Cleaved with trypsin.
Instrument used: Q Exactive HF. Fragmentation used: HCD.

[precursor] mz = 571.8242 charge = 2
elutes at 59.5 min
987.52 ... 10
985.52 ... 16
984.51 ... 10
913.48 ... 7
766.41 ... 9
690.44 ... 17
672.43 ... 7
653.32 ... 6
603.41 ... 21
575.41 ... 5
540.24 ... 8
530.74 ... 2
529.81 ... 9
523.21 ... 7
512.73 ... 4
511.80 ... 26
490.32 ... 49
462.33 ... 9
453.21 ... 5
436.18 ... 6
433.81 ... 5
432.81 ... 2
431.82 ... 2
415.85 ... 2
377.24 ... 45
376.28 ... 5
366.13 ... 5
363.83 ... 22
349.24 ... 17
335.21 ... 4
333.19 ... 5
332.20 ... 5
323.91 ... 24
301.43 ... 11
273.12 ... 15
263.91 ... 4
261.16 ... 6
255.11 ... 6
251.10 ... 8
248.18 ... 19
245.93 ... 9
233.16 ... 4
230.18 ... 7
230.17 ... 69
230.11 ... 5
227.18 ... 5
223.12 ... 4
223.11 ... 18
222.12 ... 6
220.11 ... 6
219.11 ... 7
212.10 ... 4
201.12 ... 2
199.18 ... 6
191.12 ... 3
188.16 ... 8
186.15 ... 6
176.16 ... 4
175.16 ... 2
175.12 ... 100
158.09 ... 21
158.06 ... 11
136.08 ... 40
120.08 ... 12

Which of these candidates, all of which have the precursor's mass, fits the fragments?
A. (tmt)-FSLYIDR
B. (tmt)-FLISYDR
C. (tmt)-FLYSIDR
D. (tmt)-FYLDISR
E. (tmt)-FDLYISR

Chosen: B ((tmt)-FLISYDR). Count the b and y ions that match: 3 for A, 9 for B, 5 for C, 3 for D and 3 for E.

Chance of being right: 99%
Interpreted peaks:
ion	m/z
immonium F	120.08
immonium Y	136.08
y1-NH3	158.09
y1	175.12
int. LI-CO	199.18
int. IS	201.12
int. SY-CO	223.11
int. LI	227.18
intact tag	230.17
int. SY	251.10
y2-NH3	273.12
a1	349.24
int. SYD	366.13
b1	377.24
y3-NH3	436.18
y3	453.21
a2	462.33
b2	490.32
y4-NH3	523.21
y4	540.24
a3	575.41
b3	603.41
y5	653.32
b4-H2O	672.43
b4	690.44
y6	766.41